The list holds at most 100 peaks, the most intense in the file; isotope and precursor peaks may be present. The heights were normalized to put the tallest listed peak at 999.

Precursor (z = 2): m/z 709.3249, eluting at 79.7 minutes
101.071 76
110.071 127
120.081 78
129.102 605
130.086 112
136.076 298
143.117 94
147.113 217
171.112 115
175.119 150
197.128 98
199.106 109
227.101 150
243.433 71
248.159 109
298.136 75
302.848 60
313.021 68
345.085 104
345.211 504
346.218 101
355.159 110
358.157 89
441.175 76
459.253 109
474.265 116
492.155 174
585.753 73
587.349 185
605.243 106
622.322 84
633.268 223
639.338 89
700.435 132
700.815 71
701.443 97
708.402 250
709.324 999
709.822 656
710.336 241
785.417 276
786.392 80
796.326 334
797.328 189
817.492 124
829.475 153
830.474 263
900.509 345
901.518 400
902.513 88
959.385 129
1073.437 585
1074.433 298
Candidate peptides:
  M(ox)E(-h2o)NFIYYNPTK, 85%
Calculated monoisotopic mass: 1416.6384 Da
Precursor mass error: -2.2 ppm
Cleavages seen: 6 of 10
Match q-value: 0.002
Source protein: YugK (BATR1942_13525, A0ABM5M0D3)
Protein positions: 1-11
Organism: Bacillus atrophaeus
Stretches of unproven order: M1-I5
Explained peaks: [(147.113, "y1"), (248.159, "y2"), (345.211, "y3"), (459.253, "y4"), (622.322, "y5"), (633.268, "b5"), (796.326, "b6"), (959.385, "b7"), (1073.437, "b8"), (129.102, "y1-H2O"), (130.086, "y1-NH3"), (700.815, "prec-NH3²⁺"), (709.324, "prec²⁺"), (441.175, "int YYN"), (120.081, "imm(F)"), (136.076, "imm(Y)"), (346.218, "y3 13C"), (709.822, "prec²⁺ 13C"), (797.328, "b6 13C"), (1074.433, "b8 13C")]

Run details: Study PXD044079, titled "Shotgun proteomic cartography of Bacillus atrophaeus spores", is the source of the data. Sample species: Bacillus atrophaeus ATCC 9372. Conditions of this sample: strain: ATCC 9372; material: spores; extract: SDS-PAGE single band, trypsin digest. The protease here was trypsin. Acquisition instrument: Q Exactive HF.